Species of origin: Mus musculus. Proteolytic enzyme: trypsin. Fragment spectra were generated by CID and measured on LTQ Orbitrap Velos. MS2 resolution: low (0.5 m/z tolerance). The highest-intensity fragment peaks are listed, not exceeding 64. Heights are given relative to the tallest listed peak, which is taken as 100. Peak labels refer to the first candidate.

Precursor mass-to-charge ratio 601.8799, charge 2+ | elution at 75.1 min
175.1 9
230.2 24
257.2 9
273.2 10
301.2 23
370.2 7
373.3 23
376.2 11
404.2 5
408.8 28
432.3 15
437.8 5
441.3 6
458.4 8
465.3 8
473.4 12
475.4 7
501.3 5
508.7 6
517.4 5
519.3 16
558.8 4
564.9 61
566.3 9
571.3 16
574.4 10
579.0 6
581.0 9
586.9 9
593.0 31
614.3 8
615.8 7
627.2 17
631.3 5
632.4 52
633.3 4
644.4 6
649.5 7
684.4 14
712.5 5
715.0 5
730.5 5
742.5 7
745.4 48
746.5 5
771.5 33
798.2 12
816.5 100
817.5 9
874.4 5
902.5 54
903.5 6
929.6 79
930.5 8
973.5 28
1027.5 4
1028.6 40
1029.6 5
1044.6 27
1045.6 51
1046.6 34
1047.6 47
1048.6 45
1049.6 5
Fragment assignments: 175.1 = y1 +R, 458.4 = y4 +ALV, 571.3 = y5 +I, 684.4 = y6 +I, 771.5 = y7 +S, 902.5 = y8 +M, 301.2 = b1 +(tmt)-A, 432.3 = b2 +M, 519.3 = b3 +S, 632.4 = b4 +I, 745.4 = b5 +I, 816.5 = b6 +A, 929.6 = b7 +L, 1028.6 = b8 +V, 257.2 = y2-NH3, 370.2 = y3-NH3, 441.3 = y4-NH3, 501.3 = b3-H2O, 614.3 = b4-H2O, 273.2 = a1, 404.2 = a2, 593.0 = parent-H2O²⁺, 633.3 = b4+i, 746.5 = b5+i, 817.5 = b6+i, 903.5 = y8+i, 930.5 = b7+i, 1029.6 = b8+i
Ranking:
  (tmt)-AMSIIALVR (very strong, 99%)
Mods: a TMT 6/10/11-plex tag on the N-terminus
Theoretical neutral mass: 1201.7420 Da
Error: +2.7 ppm
Matched intensity: 53%
Bond coverage: 8 of 8
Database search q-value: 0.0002
Organism: Mus musculus